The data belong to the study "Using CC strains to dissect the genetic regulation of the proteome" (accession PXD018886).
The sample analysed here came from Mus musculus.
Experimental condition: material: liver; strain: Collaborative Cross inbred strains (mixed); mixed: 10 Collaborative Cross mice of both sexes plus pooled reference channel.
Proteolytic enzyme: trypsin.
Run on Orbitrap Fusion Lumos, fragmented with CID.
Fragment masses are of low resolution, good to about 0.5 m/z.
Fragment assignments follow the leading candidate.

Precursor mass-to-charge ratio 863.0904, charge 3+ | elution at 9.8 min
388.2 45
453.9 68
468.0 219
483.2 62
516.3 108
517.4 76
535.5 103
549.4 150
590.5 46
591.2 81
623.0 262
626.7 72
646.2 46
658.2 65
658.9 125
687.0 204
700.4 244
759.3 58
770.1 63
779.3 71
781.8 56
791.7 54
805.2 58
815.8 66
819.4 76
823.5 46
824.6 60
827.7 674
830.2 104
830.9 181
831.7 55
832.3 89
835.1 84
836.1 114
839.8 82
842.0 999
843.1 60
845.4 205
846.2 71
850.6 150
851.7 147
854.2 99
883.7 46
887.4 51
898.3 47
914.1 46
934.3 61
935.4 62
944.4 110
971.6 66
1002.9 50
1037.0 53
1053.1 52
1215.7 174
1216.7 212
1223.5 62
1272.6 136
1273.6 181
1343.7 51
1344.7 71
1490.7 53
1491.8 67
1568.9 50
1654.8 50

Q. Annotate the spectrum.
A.
388.2: b2
468.0: b7++
483.2: y5
516.3: b3
549.4: b8++
623.0: b9++
646.2: y6
687.0: b11++
700.4: b5
759.3: y7
770.1: b13-H2O++
827.7: y16++
842.0: b15-H2O++
944.4: y18++ or y9
971.6: b17++
1053.1: b18++
1215.7: y12
1216.7: a9
1272.6: y13
1343.7: y14
1490.7: y15

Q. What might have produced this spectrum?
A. (+229.16)-SAQPSPHYM(+15.99)AGPSSGQIYGPGPR
ID confidence: high

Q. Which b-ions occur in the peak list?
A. b2, b3, b5, b7, b8, b9, b11, b17 and b18.

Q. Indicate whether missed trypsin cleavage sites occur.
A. None were missed.

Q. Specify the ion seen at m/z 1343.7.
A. The signal at m/z 1343.7 corresponds to y14, namely the last 14 residues (AGPSSGQIYGPGPR), charge 1+.